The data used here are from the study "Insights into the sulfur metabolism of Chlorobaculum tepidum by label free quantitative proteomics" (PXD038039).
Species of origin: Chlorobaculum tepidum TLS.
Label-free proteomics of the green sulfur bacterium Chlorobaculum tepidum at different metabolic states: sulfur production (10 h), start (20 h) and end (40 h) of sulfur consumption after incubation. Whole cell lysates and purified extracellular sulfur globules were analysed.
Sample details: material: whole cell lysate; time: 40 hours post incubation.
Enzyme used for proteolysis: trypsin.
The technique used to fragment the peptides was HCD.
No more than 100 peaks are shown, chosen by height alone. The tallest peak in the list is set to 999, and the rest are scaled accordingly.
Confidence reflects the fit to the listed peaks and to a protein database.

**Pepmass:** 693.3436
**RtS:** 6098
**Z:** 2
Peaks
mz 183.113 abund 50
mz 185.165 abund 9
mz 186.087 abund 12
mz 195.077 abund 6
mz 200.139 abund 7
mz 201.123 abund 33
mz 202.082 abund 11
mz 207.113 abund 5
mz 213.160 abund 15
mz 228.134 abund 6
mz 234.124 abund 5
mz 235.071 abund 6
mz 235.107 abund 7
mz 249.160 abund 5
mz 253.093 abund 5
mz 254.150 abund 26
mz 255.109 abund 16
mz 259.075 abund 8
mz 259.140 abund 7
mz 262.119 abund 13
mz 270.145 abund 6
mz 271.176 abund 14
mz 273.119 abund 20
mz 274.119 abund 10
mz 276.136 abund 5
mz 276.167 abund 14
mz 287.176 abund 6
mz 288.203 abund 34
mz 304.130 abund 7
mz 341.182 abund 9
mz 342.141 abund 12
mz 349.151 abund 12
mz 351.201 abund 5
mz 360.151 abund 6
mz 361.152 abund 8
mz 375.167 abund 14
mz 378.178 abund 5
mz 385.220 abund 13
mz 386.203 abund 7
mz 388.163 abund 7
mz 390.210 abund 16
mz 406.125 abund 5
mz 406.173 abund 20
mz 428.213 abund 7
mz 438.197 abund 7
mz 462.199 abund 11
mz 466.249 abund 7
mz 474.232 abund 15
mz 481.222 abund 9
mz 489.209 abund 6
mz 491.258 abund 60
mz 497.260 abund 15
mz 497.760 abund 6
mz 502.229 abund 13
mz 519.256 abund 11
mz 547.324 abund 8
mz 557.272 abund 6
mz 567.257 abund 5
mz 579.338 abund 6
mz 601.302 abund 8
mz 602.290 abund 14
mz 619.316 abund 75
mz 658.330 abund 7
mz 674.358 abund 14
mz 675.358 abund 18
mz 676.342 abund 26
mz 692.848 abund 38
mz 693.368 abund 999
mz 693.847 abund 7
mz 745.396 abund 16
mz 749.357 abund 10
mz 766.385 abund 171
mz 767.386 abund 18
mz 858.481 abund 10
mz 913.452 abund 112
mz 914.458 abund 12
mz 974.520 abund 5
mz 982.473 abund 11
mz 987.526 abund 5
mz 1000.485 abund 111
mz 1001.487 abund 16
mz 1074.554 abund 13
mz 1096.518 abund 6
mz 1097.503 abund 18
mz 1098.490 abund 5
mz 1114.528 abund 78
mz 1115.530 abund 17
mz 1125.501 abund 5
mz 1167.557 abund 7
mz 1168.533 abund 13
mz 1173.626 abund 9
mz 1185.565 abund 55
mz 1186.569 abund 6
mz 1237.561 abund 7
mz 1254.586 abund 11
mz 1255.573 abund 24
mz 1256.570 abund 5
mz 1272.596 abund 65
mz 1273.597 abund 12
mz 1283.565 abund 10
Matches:
1) ISANSFFQTNTR (very strong)
Mods: none
Explained intensity: 43%
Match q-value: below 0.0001
Protein: Uncharacterized RNA methyltransferase CT0009 (CT0009, Q8KGF9)
Precursor neutral mass: 1384.673 Da
Residues whose order the peaks leave open: T11-R12
Annotation: 183.113 -> b2-18, 186.087 -> int. AN, 201.123 -> b2, 202.082 -> int. NS, 207.113 -> int. SF-28, 235.107 -> int. SF, 254.150 -> b3-18, 255.109 -> int. SAN-18, 259.140 -> y2-17, 273.119 -> int. SAN, 276.136 -> int. FQ, 276.167 -> y2, 349.151 -> int. NSF, 360.151 -> int. SANS, 386.203 -> b4, 390.210 -> y3, 474.232 -> y4-17, 491.258 -> y4, 601.302 -> y5-18, 602.290 -> b6-18, 619.316 -> y5, 749.357 -> b7-18, 766.385 -> y6, 767.386 -> y6 M+1, 913.452 -> y7, 914.458 -> y7 M+1, 982.473 -> y8-18, 1000.485 -> y8, 1001.487 -> y8 M+1, 1096.518 -> y9-18, 1097.503 -> y9-17, 1114.528 -> y9, 1115.530 -> y9 M+1, 1167.557 -> y10-18, 1168.533 -> y10-17, 1185.565 -> y10, 1186.569 -> y10 M+1, 1254.586 -> y11-18, 1255.573 -> y11-17, 1256.570 -> y11-17 M+1, 1272.596 -> y11, 1273.597 -> y11 M+1